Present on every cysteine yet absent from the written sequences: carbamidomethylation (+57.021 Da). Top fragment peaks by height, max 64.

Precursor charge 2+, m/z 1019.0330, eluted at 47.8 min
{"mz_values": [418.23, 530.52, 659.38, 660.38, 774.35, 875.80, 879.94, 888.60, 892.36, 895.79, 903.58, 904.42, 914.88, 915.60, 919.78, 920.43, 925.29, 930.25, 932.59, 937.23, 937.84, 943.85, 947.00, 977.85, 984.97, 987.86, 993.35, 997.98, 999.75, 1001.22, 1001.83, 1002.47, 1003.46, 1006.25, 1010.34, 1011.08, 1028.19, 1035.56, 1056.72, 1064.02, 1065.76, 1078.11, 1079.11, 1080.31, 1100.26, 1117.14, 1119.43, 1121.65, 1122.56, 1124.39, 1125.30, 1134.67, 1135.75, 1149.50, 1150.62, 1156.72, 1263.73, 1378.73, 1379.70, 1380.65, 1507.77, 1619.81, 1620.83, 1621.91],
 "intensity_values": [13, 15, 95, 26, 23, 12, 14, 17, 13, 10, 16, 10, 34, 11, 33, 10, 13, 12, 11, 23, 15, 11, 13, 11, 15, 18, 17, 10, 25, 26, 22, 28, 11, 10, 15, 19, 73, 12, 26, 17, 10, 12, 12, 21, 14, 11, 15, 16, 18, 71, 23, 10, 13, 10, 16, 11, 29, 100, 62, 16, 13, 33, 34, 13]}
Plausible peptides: {"FNRPFLLFVEDELNQR": "99%"}
Mods: none; Chemical formula: C94H141N25O26; Backbone bonds with an ion: 7 of 15; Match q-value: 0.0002; Precursor neutral mass: 2036.051 Da; Order not shown by the fragments: F1-R3, P4-L7, L13-R16
Assigned peaks:
418.23,b3
659.38,y5
660.38,y5 13C
774.35,y6
888.60,b7 or y14²⁺
1002.47,y8
1003.46,y8 13C
1035.56,b8
1134.67,b9
1149.50,y9
1263.73,b10
1378.73,b11
1379.70,b11 13C
1507.77,b12
1619.81,y13

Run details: Origin (species): Equus caballus. The protease used was trypsin. Instrument of acquisition: Orbitrap Fusion. The fragment scans are low resolution (about ±0.5 m/z).